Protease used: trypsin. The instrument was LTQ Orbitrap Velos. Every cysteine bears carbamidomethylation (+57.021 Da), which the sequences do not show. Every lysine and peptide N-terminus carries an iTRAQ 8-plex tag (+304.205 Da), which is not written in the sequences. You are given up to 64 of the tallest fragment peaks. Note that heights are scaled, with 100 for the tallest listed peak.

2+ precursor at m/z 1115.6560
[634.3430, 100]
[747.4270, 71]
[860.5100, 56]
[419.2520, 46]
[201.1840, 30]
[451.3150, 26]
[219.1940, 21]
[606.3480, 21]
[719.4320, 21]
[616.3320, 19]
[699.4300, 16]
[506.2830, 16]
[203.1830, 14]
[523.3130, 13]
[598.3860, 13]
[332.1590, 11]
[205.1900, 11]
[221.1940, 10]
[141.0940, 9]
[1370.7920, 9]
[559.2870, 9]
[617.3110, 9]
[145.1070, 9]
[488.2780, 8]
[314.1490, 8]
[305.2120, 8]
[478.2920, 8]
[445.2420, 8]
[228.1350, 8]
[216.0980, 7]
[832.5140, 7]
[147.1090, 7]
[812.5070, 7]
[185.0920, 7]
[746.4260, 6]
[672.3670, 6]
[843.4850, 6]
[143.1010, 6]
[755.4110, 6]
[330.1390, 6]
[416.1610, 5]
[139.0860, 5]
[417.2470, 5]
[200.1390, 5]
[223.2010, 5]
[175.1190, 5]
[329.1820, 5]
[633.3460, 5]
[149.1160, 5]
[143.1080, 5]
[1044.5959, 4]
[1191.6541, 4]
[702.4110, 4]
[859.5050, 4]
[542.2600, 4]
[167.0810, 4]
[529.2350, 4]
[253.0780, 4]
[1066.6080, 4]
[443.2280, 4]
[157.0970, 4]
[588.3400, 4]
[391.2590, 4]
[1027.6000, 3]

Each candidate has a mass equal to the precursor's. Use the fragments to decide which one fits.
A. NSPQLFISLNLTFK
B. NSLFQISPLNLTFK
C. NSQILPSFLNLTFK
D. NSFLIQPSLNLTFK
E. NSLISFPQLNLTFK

Candidate C: NSQILPSFLNLTFK. b and y ions matched in the spectrum: 7 for A, 7 for B, 12 for C, 7 for D and 7 for E.

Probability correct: 99%
What each peak is: 634.34 [b(3)], 747.43 [b(4)], 860.51 [b(5)], 419.25 [b(1)], 451.32 [y(1)], 606.35 [a(3)], 719.43 [a(4)], 616.33 [b(3)-H2O], 699.43 [y(3)], 506.28 [b(2)], 598.39 [y(2)], 332.16 [internal PSF], 1370.79 [y(9)], 559.29 [internal PSFLN], 617.31 [b(3)-NH3], 488.28 [b(2)-H2O], 314.15 [internal PSF-H2O], 305.21 [intact tag], 478.29 [a(2)], 445.24 [internal LPSF], 228.14 [internal LN], 216.10 [internal SQ], 832.51 [a(5)], 812.51 [y(4)], 185.09 [internal PS], 672.37 [internal PSFLNL], 843.49 [b(5)-NH3], 200.14 [internal LN-CO], 329.18 [internal SQI], 1044.60 [b(7)], 1191.65 [b(8)], 167.08 [internal PS-H2O], 157.10 [internal PS-CO], 391.26 [a(1)]